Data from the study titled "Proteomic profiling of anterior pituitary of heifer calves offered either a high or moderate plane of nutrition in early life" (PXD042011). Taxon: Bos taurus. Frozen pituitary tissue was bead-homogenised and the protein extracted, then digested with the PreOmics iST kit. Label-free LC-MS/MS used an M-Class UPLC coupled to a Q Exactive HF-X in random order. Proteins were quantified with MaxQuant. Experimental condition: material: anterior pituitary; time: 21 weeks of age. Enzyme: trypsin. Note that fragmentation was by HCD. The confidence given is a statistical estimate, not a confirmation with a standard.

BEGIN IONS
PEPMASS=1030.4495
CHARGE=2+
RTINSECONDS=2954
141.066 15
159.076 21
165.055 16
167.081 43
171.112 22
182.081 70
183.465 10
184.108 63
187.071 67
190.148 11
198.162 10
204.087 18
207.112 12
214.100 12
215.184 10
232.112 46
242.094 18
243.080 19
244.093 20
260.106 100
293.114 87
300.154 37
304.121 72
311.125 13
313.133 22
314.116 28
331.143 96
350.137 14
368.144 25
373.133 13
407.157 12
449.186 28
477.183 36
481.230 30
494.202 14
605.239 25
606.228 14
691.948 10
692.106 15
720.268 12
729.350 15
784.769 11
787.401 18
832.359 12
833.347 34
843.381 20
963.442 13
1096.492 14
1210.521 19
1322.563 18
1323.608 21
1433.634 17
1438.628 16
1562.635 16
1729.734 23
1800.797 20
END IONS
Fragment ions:
- 159.08: GE-CO internal
- 171.11: LG internal
- 182.08: y1+
- 187.07: GE internal
- 232.11: a2+
- 242.09: b2-H2O+
- 243.08: b2-NH3+
- 244.09: EN internal
- 260.11: b2+
- 293.11: y2-H2O+
- 300.15: ELG internal
- 311.13: y2+
- 313.13: b3-H2O+
- 314.12: b3-NH3+
- 331.14: b3+
- 350.14: y3-H2O+
- 368.14: y3+
- 373.13: DQE internal
- 407.16: YEN internal
- 477.18: b4-NH3+
- 481.23: y4+
- 494.20: b4+
- 605.24: b5-H2O+
- 606.23: b5-NH3+
- 720.27: b6-NH3+
- 832.36: b7-H2O+
- 833.35: b7-NH3+
- 963.44: y8-H2O+
- 1096.49: y9+
- 1210.52: y10+
- 1322.56: b11+
- 1323.61: y11+
- 1562.64: b13-NH3+
- 1729.73: y14+
- 1800.80: y15+
Call: QMAYENLNDKDQELGEY
Reliability: 99%
Not ruled out: none in contention
Modified residues: none; Calculated mass: 2058.8841 Da; Bond coverage: 11 of 16; From protein: Secretogranin-2 (SCG2, P20616); Observed mass: 2058.884 Da